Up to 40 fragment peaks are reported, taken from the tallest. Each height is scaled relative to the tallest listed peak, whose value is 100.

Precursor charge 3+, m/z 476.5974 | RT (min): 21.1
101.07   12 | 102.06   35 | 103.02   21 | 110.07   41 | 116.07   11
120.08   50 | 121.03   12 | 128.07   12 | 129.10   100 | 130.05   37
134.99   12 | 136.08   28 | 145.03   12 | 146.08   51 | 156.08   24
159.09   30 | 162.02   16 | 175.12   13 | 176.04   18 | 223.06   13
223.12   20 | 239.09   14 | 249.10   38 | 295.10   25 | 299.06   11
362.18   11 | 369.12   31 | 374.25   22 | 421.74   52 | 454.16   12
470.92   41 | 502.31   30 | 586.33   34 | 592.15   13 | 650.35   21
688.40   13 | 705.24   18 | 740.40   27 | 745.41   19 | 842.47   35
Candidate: KGLSAEPGWQAKR
Confidence in the match: 0.99
Mods: none
Bond coverage: 7 of 12
Taxon: Homo sapiens
Neutral mass: 1426.770 Da
Order not fixed by the main ion series: G2-E6, A11-K12
Matched peaks: 101.07 (Q immonium), 102.06 (E immonium), 159.09 (W immonium), 175.12 (y1), 362.18 (b8-NH3++), 374.25 (y3), 421.74 (y7++), 470.92 (parent-NH3+++), 502.31 (y4), 586.33 (b6), 650.35 (y12++), 688.40 (y5), 740.40 (b8), 745.41 (y6), 842.47 (y7)

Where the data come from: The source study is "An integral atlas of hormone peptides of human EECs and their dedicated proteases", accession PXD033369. The biological material was derived from Homo sapiens. Experimental condition: genotype: CPE knockout. There was no protease digestion in this experiment. Analysis was carried out on Orbitrap Exploris 480.